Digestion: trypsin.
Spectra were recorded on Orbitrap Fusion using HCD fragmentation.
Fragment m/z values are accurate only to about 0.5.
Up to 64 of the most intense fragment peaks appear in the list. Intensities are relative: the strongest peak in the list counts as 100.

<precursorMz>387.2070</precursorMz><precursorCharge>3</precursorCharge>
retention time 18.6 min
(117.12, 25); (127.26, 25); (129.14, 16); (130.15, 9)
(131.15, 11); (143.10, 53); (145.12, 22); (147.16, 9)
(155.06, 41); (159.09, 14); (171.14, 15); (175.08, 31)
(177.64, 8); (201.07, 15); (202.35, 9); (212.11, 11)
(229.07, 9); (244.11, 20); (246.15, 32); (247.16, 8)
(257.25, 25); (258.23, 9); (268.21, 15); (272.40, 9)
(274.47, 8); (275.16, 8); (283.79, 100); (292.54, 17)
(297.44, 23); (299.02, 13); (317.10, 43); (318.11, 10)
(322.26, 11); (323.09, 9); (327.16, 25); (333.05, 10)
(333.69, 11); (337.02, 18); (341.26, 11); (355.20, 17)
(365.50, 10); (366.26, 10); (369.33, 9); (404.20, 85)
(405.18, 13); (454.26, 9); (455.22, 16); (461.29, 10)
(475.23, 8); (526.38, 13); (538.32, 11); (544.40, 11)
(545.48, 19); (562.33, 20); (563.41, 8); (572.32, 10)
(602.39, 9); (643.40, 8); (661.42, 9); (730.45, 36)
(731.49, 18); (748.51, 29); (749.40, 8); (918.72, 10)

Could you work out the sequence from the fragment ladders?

With a charge of 3+, the precursor at m/z 387.2070 amounts to 1158.599 Da as a neutral molecule.

y ladder, read from the C-terminal end, beginning with water plus a proton (19.018):
y1 175.08: +156.06 = R
y2 246.15: +71.07 = A
y3 317.10: +70.95 = A
y4 404.20: +87.10 = S
y5 475.23: +71.03 = A
y6 562.33: +87.10 = S
y7 661.42: +99.09 = V
y8 748.51: +87.09 = S
Mass difference, last y ion to MH+: 411.10 = a gap that this step does not resolve

Reading, N- to C-terminus: [411.10 Da]SVSASAAR (unresolved stretches are given as masses).

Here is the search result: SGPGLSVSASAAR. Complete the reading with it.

411.10 Da is SGPGL, whose residues add up to 411.212.
Peptide mass: 1158.599 Da (calculated).

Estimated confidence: almost certain
Peaks accounted for: 117.12 a2, 145.12 b2, 175.08 y1, 246.15 y2, 317.10 y3, 404.20 y4, 405.18 y4 M+1, 475.23 y5, 562.33 y6, 563.41 y6 M+1, 661.42 y7, 748.51 y8, 749.40 y8 M+1